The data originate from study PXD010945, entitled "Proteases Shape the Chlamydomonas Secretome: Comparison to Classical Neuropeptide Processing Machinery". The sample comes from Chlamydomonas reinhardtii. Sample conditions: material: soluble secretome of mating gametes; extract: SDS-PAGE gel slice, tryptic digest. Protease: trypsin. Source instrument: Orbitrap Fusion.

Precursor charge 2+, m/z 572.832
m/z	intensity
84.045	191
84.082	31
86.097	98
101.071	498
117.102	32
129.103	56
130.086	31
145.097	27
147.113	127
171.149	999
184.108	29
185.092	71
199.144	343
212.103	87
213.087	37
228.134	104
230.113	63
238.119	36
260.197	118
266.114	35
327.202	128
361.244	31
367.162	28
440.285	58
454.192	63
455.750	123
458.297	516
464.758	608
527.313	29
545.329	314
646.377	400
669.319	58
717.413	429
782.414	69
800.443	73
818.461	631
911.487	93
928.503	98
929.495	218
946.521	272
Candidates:
1) VVQTATSPTIK (99%)
Mods: none | Elemental formula: C50H89N13O17 | Backbone bonds with an ion: 9 of 10 | From protein: RRM domain-containing protein (CHLRE_04g219950v5, A0A2K3DU90) | Location: 355-365
Peaks accounted for: a2 at 171.149, y8 at 818.461, y9-H2O++ at 464.758, y4 at 458.297, imm(Q) at 101.071, y7 at 717.413, y6 at 646.377, b2 at 199.144, y5 at 545.329, y9 at 946.521, y9-NH3 at 929.495, imm(Q-NH3) at 84.045, b3 at 327.202, y1 at 147.113, y2 at 260.197, internal-VQ at 228.134, imm(L/I) at 86.097, y9-H2O at 928.503, internal-QT-H2O at 212.103, internal-SP at 185.092, internal-QT at 230.113, y4-H2O at 440.285, y1-H2O at 129.103, imm(K-NH3) at 84.082, y3 at 361.244, y1-NH3 at 130.086